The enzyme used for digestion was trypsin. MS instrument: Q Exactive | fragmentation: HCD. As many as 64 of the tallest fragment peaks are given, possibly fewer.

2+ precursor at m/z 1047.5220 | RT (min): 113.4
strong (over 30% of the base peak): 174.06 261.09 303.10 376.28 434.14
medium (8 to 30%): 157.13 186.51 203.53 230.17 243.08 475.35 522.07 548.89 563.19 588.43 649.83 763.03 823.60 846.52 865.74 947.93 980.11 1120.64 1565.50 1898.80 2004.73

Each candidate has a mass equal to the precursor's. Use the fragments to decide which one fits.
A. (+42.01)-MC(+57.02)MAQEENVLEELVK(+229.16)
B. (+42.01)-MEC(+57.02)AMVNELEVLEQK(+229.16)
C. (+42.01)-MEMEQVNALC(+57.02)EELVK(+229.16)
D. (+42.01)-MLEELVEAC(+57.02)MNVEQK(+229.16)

Final answer: C, (+42.01)-MEMEQVNALC(+57.02)EELVK(+229.16).

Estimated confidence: confident
What each peak is:
303.10 → b2
376.28 → y1
174.06 → b1
261.09 → EM internal
434.14 → b3
230.17 → intact tag
846.52 → y5
563.19 → b4
475.35 → y2
243.08 → EM-18 internal
588.43 → y3